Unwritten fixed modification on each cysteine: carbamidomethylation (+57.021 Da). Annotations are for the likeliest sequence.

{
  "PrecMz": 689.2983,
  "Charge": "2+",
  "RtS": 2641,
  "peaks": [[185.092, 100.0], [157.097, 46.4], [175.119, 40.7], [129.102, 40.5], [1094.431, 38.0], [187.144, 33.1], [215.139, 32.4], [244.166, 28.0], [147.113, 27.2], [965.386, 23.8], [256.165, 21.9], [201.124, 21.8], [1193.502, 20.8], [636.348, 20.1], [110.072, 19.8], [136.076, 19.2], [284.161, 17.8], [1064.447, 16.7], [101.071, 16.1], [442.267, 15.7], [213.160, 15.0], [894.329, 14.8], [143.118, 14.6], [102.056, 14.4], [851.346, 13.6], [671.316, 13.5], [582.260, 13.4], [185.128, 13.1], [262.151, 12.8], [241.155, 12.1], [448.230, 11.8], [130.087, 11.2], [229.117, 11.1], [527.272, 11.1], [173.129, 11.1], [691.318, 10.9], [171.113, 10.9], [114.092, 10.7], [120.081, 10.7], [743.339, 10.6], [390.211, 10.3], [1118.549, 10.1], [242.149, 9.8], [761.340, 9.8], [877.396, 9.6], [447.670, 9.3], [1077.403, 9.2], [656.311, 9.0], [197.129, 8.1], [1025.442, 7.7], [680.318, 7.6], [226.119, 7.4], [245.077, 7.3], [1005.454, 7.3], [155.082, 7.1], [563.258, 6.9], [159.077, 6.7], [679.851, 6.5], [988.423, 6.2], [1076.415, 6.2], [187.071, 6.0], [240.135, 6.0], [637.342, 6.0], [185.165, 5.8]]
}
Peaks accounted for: y_1+ +R = 175.119, y_3+ +SW = 448.230, y_4+ +D = 563.258, y_5+ +Q = 691.318, y_6+ +C = 851.346, y_7+ +N = 965.386, y_8+ +E = 1094.431, y_9+ +V = 1193.502, b_2+ +[Delta:H(2)C(2)]-SA = 185.092, b_3+ +V = 284.161, y_8-H2O+ = 1076.415, y_8-NH3+ = 1077.403, a_2+ = 157.097, a_3+ = 256.165, immonium Q = 101.071, immonium E = 102.056
Proposed peptide: [Delta:H(2)C(2)]-SAVENCQDSWR (leaning)
Observed mass: 1376.582 Da

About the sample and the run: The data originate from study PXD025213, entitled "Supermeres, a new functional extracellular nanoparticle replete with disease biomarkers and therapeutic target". Sample from Homo sapiens. The proteins underwent trypsin digestion. MS/MS on Q Exactive Plus, fragmentation by HCD.